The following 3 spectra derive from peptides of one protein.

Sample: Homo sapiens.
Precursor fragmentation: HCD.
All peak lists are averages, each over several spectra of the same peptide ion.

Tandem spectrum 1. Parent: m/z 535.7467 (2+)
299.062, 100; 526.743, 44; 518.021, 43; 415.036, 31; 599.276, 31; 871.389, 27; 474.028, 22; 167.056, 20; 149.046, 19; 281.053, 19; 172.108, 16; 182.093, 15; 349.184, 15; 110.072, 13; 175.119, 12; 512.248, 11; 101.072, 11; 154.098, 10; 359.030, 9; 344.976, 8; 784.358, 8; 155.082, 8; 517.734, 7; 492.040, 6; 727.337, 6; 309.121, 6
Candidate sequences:
  QASGQSYSSR (99%)
Ion assignments:
526.74 → precursor-H2O^2
599.28 → y5
871.39 → y8
172.11 → a2
182.09 → b2-H2O
349.18 → y3
175.12 → y1
512.25 → y4
101.07 → a1
784.36 → y7
727.34 → y6

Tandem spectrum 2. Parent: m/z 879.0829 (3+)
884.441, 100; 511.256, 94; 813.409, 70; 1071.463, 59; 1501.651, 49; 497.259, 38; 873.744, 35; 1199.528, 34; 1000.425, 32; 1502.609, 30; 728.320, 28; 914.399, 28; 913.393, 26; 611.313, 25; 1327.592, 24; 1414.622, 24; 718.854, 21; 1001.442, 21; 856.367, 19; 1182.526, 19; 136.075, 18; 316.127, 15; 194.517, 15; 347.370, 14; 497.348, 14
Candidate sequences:
  RLLEGEDAHLSSQQASGQSYSSRE (99%)
Ion assignments:
884.44 → b8
511.26 → b9^2
813.41 → b7
1071.46 → y10
1501.65 → y14
1199.53 → y11
1000.43 → y9
728.32 → y6
914.40 → y8+i
913.39 → y8
611.31 → b11^2
1327.59 → y12
1414.62 → y13
718.85 → b13^2
1001.44 → y9+i
856.37 → y7
1182.53 → y11-NH3
136.08 → imm Y

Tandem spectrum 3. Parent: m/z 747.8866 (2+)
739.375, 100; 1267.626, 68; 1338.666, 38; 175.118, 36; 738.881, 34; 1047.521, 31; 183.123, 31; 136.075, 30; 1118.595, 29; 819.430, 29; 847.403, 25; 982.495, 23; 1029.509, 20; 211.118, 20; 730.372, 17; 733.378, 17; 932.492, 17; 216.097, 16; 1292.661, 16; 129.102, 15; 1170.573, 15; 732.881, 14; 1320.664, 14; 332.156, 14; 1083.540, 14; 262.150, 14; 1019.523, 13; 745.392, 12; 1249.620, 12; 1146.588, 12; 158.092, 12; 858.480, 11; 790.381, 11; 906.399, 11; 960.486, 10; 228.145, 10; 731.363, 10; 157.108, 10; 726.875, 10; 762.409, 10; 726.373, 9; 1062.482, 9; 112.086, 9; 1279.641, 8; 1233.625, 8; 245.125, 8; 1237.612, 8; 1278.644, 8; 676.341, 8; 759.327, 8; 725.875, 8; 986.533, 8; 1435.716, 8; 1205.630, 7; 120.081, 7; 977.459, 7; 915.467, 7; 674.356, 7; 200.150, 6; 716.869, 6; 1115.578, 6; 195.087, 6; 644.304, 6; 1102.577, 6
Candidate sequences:
  RAPSTYGGGLSVSSR (99%)
Ion assignments:
739.38 → precursor-NH3^2
1267.63 → y13
1338.67 → y14
175.12 → y1
738.88 → precursor-H2O^2
1047.52 → b11
136.08 → imm Y
1118.60 → a12
819.43 → y9
847.40 → b9
982.50 → y10
1029.51 → b11-H2O
211.12 → b2-NH3
932.49 → a10
1292.66 → a14
1170.57 → y12
1320.66 → b14
332.16 → y3-NH3
1083.54 → y11
262.15 → y2
1019.52 → a11
1249.62 → y13-H2O
1146.59 → b12
158.09 → y1-NH3
790.38 → b8
960.49 → b10
228.15 → b2
157.11 → y1-H2O
762.41 → y8
112.09 → imm R-NH3
1233.63 → b13
245.13 → y2-NH3
676.34 → b6
1205.63 → a13
200.15 → a2

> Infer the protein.
Keratin, type I cytoskeletal 16 (KRT16, P08779).

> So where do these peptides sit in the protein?
RAPSTYGGGLSVSSR (41-55), RLLEGEDAHLSSQQASGQSYSSRE (419-442), QASGQSYSSR (432-441).

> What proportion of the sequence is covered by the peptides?
covered=39; length=473 residues; coverage=8%